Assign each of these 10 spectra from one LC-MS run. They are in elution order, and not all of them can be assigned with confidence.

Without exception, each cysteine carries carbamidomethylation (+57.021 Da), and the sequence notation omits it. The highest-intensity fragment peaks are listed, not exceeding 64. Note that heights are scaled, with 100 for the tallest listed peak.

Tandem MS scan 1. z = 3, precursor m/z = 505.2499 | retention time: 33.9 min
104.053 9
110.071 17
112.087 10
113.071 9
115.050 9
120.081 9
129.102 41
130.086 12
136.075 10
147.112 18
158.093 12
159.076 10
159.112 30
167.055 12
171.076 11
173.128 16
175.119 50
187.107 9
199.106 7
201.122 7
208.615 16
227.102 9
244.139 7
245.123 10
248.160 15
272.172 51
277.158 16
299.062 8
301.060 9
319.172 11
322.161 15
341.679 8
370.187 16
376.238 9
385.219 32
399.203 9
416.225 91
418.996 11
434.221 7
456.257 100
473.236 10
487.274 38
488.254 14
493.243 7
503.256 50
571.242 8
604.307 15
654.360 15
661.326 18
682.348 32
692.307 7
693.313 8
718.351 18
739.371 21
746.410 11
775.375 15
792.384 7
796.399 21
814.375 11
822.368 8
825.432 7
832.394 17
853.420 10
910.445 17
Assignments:
mz,ion
112.087,imm R-NH3
115.050,internal GG
158.093,y1-NH3
159.076,internal GT
175.119,y1
199.106,internal PE-CO
208.615,y4++
227.102,internal PE
277.158,b5++
319.172,y3
322.161,y7-H2O++
341.679,b6++
370.187,b7++
385.219,b3
399.203,y4-NH3
416.225,y4
456.257,b4
503.256,y5
604.307,y6
654.360,a6
661.326,y7
682.348,b6
718.351,y8
739.371,b7
775.375,y9
796.399,b8
814.375,y10-H2O
832.394,y10
853.420,b9
910.445,b10
Possible identities:
#1 RLDAPEGGGGTSPSGR, probability 99%

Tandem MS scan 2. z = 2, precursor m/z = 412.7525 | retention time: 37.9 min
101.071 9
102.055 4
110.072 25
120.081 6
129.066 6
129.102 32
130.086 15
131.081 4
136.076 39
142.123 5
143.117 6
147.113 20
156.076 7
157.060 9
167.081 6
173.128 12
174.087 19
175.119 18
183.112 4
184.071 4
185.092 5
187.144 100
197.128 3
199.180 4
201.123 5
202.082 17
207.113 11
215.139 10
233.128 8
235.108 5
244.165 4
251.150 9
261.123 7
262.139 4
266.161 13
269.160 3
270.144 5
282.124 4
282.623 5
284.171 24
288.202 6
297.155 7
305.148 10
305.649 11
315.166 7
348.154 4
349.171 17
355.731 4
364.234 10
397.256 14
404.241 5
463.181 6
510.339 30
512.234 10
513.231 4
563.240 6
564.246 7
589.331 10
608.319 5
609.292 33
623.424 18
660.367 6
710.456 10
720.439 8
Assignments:
mz,ion
110.072,imm H
129.102,y1-H2O
130.086,y1-NH3
147.113,y1
174.087,a2
184.071,b2-H2O
202.082,b2
266.161,y2-H2O
284.171,y2
297.155,b3-H2O
315.166,b3
355.731,y6++
364.234,internal LLH
397.256,y3
404.241,prec-NH3++
510.339,y4
623.424,y5
710.456,y6
Possible identities:
#1 NSILLHK, probability 99%

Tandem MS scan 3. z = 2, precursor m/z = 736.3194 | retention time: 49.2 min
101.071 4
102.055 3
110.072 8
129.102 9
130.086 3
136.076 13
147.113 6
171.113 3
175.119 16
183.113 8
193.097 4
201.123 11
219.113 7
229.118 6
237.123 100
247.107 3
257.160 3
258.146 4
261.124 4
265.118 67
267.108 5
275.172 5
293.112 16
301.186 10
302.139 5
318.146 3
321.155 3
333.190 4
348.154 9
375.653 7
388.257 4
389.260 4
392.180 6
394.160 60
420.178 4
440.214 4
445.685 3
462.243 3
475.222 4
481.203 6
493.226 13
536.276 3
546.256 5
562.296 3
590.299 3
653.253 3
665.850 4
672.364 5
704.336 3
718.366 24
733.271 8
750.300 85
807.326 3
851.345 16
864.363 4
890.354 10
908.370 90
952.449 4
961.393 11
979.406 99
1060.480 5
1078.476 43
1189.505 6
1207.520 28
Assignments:
mz,ion
102.055,imm E
136.076,imm Y
171.113,internal VA
175.119,y1
201.123,internal EV-CO
229.118,internal EV
237.123,a2
247.107,b2-H2O
265.118,b2
293.112,internal YE
333.190,y3
375.653,y6++
392.180,internal YEV
394.160,b3
445.685,y8-H2O++
475.222,b4-H2O
481.203,y9-H2O++
493.226,b4
546.256,b5-H2O
653.253,y5
733.271,y6-NH3
750.300,y6
851.345,y7
890.354,y8-H2O
908.370,y8
1078.476,y10
1189.505,y11-H2O
1207.520,y11
Possible identities:
#1 TYEVAGTPCCSAR, probability 99%

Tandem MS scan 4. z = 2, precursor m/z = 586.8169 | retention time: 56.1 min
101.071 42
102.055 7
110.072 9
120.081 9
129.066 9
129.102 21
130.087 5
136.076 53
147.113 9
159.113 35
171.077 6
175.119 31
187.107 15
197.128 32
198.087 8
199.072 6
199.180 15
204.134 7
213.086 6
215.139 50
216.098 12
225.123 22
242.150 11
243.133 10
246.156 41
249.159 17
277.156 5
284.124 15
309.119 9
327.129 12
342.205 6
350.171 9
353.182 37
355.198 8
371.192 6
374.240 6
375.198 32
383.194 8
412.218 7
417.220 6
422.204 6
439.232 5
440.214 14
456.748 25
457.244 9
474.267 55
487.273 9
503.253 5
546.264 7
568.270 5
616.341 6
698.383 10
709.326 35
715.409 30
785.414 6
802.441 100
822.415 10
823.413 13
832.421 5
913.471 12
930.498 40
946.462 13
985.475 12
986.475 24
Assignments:
mz,ion
101.071,imm Q
102.055,a1
175.119,y1
198.087,internal QS-H2O
215.139,a2
216.098,internal QS
225.123,b2-H2O
242.150,internal LQ
243.133,b2
246.156,y2
342.205,internal IVE
353.182,b3-H2O
371.192,b3
375.198,y3
440.214,b4-H2O
456.748,y8-H2O++
457.244,y4-NH3
474.267,y4
568.270,b5-H2O
698.383,y6-NH3
715.409,y6
785.414,y7-NH3
802.441,y7
913.471,y8-NH3
930.498,y8
Possible identities:
#1 ELQSQIVEAR, probability 99%

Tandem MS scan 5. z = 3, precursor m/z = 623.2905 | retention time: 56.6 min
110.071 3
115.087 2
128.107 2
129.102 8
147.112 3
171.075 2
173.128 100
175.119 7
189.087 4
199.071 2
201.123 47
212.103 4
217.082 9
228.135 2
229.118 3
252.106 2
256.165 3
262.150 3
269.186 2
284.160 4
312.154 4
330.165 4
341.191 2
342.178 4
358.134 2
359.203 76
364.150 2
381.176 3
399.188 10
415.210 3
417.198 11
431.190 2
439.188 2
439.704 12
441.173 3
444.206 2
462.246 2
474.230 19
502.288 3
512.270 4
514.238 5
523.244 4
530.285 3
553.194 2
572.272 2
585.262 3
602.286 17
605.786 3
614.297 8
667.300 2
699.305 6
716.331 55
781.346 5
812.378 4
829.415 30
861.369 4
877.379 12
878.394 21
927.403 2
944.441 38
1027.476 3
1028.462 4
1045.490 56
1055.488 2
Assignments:
mz,ion
110.071,imm H
129.102,y1-H2O
147.112,y1
212.103,b2
431.190,y7-NH3++
439.188,b8++
439.704,y7++
462.246,b4
667.300,y5
781.346,y6
861.369,b15++
877.379,b8
878.394,y7
Possible identities:
#1 NPLHNEDGLPNNDQYK, probability 90%
Looks chimeric with: SLTDLNQDPSR [z=2] - y1 175.119, b2 201.123, y2 262.150, y3 359.203, b4 417.198, y4 474.230, b5 530.285, y5 602.286, y6 716.331, y7 829.415, y8 944.441, y9 1045.490

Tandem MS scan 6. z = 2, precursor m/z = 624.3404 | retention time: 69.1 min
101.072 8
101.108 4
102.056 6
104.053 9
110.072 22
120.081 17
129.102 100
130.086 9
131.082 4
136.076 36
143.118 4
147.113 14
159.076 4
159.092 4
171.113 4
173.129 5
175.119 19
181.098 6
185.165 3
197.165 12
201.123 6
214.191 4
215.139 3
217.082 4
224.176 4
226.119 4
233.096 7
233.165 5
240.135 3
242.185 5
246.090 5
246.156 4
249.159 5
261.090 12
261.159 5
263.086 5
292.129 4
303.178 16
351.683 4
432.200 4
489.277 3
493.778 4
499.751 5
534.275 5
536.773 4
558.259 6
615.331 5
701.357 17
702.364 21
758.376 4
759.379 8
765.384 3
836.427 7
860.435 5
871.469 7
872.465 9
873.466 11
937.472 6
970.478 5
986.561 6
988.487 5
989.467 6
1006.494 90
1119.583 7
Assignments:
mz,ion
101.072,imm Q
101.108,a1
102.056,imm E
120.081,imm F
175.119,y1
214.191,a2
224.176,b2-H2O
242.185,b2
303.178,y2
615.331,prec-H2O++
758.376,b6-NH3
988.487,y8-H2O
989.467,y8-NH3
1006.494,y8
1119.583,y9
Possible identities:
#1 KLFEQEVAQR, probability 90%

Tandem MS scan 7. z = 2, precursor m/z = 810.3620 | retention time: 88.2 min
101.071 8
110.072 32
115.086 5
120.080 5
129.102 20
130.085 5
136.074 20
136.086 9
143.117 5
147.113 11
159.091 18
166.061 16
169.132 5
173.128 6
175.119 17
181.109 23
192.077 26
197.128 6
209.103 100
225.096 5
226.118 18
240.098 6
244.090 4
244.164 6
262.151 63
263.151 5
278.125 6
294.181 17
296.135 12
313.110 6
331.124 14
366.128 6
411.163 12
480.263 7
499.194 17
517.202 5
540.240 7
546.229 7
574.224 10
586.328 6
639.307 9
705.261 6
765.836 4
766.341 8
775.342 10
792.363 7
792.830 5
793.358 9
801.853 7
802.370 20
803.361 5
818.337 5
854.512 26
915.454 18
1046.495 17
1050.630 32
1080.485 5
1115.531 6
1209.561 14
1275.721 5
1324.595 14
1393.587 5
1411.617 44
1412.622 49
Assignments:
mz,ion
110.072,imm H
136.074,imm Y
175.119,y1
181.109,a2
209.103,b2
225.096,internal HS
262.151,y2
278.125,b3-H2O
296.135,b3
366.128,internal SDY
411.163,b4
540.240,y4
546.229,a5
574.224,b5
639.307,y5
705.261,b6
765.836,y12-H2O++
766.341,y12-H2O++ iso1
801.853,prec-NH3++
802.370,y6
818.337,b7
915.454,y7
1046.495,y8
1080.485,b9
1209.561,y9
1324.595,y10
1393.587,y11-H2O
1411.617,y11
1412.622,y11 iso1
Possible identities:
#1 AHSDYMLYVYDSR, probability 99%

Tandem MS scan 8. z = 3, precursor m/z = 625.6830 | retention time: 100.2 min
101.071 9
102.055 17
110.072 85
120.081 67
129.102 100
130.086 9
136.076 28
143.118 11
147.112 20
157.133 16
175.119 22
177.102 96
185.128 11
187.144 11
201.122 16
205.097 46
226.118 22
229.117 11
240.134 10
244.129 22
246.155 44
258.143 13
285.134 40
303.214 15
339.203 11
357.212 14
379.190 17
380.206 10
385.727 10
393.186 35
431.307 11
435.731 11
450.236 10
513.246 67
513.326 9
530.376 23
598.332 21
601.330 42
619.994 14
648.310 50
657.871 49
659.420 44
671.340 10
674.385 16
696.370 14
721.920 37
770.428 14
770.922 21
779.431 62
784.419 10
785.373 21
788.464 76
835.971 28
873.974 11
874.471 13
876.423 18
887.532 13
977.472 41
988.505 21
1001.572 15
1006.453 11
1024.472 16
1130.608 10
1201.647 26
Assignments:
mz,ion
101.071,imm Q
102.055,imm E
129.102,y1-H2O
130.086,y1-NH3
136.076,imm Y
147.112,y1
157.133,a2
185.128,b2
303.214,y2
385.727,y6-H2O++
431.307,y3
788.464,y6
874.471,b8
887.532,y7
988.505,b9
1001.572,y8
Possible identities:
#1 ALDYALQVNVIEDKRK, probability 90%

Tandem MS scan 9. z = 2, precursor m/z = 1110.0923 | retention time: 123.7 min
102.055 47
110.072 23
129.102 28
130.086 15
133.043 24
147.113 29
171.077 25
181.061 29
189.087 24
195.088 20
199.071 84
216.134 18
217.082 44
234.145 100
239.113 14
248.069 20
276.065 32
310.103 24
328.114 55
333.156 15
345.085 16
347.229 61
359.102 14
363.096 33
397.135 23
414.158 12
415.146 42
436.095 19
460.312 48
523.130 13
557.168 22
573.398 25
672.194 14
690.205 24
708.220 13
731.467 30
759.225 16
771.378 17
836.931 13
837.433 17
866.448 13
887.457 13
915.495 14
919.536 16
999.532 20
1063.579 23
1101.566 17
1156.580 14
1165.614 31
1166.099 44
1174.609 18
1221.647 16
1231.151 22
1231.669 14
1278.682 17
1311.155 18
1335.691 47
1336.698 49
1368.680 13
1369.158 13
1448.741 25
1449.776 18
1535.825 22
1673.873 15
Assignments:
mz,ion
102.055,imm E
110.072,imm H
129.102,y1-H2O
130.086,y1-NH3
147.113,y1
195.088,b2
915.495,y9
999.532,b19-H2O++
1101.566,prec-NH3++
Possible identities:
#1 GHLDNISNNLLIGAINIENGK, probability 60%
Looks chimeric with: ESESCDCLQGFQLTHSLGGGTGSGMGTLLISK [z=3] - b2 217.082, y2 234.145, y3 347.229, y4 460.312, y5 573.398, y7 731.467, y11 1063.579, y13 1221.647, y15 1335.691

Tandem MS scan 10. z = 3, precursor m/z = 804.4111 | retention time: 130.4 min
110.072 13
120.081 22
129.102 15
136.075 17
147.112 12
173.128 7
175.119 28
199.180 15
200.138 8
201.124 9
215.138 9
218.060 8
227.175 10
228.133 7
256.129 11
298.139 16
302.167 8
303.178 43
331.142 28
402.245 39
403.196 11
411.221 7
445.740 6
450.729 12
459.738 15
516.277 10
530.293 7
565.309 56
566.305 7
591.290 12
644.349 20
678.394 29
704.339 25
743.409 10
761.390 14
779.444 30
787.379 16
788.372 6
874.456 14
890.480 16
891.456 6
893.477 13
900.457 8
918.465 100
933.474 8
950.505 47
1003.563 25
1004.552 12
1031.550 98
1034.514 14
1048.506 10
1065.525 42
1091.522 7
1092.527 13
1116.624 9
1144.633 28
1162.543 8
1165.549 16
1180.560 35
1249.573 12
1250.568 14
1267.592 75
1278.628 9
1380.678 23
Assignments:
mz,ion
120.081,imm F
136.075,imm Y
173.128,internal LS-CO
175.119,y1
199.180,internal LL-CO
201.124,internal LS
215.138,internal TL
227.175,internal LL
228.133,internal VGA
303.178,y3
402.245,y4
403.196,b7++
450.729,b8-H2O++
459.738,b8++
516.277,b9++
565.309,y5
678.394,y6
704.339,b6
779.444,y7
787.379,b7-H2O
893.477,y8
900.457,b8-H2O
918.465,b8
933.474,y9-NH3
950.505,y9
1003.563,a9
1031.550,b9
1048.506,y10-NH3
1065.525,y10
1144.633,b10
1162.543,y11-H2O
1180.560,y11
1249.573,y12-H2O
1250.568,y12-NH3
1267.592,y12
1380.678,y13
Possible identities:
#1 GLRDFDTLLLSDDGNTLYVGAR, probability 99%

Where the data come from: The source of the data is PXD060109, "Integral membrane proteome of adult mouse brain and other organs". Source organism: Mus musculus. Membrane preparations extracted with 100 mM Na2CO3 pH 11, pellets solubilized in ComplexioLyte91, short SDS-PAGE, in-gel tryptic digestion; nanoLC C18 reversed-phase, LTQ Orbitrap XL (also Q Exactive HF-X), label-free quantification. Sample details: genotype: wild type; material: forebrain; extract: integral membrane fraction (carbonate-extracted); time: adult. Digested with trypsin.